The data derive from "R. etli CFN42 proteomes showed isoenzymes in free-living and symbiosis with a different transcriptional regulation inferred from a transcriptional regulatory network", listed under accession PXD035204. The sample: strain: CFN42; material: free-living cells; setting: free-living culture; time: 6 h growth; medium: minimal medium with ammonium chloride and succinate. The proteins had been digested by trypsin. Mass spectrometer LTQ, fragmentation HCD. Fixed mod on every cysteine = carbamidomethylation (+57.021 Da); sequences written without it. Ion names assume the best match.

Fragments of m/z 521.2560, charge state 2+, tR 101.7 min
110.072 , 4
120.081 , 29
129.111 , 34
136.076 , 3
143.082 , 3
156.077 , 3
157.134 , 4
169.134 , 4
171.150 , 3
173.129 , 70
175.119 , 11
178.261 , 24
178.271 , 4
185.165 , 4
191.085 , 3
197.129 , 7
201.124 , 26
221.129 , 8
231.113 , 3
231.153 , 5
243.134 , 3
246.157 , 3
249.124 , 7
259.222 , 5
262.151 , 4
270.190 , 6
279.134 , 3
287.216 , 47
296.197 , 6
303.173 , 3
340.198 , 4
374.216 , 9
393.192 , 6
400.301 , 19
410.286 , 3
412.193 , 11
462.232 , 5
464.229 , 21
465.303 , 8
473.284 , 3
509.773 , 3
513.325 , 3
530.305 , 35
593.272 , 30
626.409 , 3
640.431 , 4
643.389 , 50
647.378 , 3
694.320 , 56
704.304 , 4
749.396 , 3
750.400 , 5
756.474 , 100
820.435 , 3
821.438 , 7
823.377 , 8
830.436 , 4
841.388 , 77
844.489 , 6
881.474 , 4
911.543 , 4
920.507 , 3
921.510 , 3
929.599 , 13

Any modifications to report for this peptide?
None.

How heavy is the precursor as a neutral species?
In daltons, 1040.497, from (m/z − 1.00728) × 2.

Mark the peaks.
immonium F (120.081); a2 (173.129); y1 (175.119); b2 (201.124); internal FT-CO (221.129); internal FT-H2O (231.113); internal FT (249.124); y2 (262.151); y3 (393.192); y7-H2O^2 (412.193); y4 (464.229); y5 (593.272); y6 (694.320); y7-H2O (823.377); y7 (841.388)

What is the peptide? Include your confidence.
SLFTEAMSR (99%)

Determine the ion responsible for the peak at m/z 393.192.
You are looking at y3 at m/z 393.192, which corresponds to the last 3 residues (MSR), charge 1+.

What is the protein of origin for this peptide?
2-oxoadipate dioxygenase/decarboxylase (RHE_CH04053, Q2K2Y9), residues 13 to 21.